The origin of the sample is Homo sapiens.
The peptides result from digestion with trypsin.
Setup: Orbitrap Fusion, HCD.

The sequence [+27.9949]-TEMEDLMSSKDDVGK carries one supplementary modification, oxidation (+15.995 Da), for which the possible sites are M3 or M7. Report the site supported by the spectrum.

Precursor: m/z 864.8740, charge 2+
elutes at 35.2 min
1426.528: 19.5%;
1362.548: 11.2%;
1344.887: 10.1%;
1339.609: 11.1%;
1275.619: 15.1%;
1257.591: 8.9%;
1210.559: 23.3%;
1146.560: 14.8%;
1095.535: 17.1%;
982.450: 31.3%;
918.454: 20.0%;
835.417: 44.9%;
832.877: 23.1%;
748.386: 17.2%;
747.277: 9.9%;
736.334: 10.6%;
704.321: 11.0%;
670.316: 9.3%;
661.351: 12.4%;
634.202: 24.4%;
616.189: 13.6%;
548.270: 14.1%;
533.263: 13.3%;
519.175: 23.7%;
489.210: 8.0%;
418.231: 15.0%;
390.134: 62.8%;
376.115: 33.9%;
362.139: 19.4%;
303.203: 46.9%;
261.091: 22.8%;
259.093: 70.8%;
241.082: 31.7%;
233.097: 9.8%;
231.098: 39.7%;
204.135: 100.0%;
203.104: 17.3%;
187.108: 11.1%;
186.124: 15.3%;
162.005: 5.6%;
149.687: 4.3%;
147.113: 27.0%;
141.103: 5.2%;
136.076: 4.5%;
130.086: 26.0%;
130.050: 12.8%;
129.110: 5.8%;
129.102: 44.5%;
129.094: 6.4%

Looking at b3 at 390.134, b5 at 634.202 and y9 at 982.450, the match is with M7, not with M3. Position of the modification: M7. Written out: [+27.9949]-TEMEDLM[+15.9949]SSKDDVGK.

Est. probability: 90%
Annotation: 204.135 = y2, 259.093 = b2, 390.134 = b3, 303.203 = y3, 835.417 = y8, 129.102 = y1-H2O, 231.098 = a2, 376.115 = MED internal, 241.082 = b2-H2O, 982.450 = y9, 147.113 = y1, 130.086 = y1-NH3, 634.202 = b5, 519.175 = b4, 1210.559 = y11, 261.091 = EM internal, 918.454 = y9-CH4SO, 1426.528 = b12, 362.139 = a3, 748.386 = y7, 1095.535 = y10, 186.124 = y2-H2O, 418.231 = y4, 1146.560 = y11-CH4SO, 548.270 = y10++, 616.189 = b5-H2O, 533.263 = y5, 130.050 = b1, 661.351 = y6, 187.108 = y2-NH3, 1339.609 = y12, 747.277 = b6, 233.097 = EM-CO internal, 670.316 = y12++